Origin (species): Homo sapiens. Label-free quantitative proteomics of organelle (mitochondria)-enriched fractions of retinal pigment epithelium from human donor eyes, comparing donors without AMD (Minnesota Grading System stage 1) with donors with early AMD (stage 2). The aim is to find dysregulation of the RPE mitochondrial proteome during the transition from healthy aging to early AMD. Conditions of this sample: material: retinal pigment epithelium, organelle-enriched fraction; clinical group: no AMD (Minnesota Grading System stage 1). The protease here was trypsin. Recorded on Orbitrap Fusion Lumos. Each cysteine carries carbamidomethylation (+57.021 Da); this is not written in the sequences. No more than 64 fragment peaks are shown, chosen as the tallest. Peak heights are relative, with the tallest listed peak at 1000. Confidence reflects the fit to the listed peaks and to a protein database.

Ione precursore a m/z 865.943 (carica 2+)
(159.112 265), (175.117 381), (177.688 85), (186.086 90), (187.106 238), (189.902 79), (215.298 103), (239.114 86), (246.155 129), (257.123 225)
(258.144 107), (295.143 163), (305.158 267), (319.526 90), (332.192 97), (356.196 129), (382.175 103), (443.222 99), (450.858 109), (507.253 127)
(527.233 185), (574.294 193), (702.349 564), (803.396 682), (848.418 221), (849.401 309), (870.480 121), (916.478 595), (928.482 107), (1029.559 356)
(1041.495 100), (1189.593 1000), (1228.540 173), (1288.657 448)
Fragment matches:
- y1 +R, 175.117
- y6, 574.294
- y8 +GA, 702.349
- y9 +T, 803.396
- y10 +I, 916.478
- y11 +L, 1029.559
- y12 +C, 1189.593
- y13 +V, 1288.657
- b2 +SV, 187.106
- b3 +A, 258.144
- b5 +GQ, 443.222
- b9, 928.482
- a2, 159.112
- internal-GQ, 186.086
- internal-AGQ, 257.123
Assignment: SVAGQVCLITGAGS[Formyl]GLGR
Confidence in the match: leaning
Other possibilities: none in contention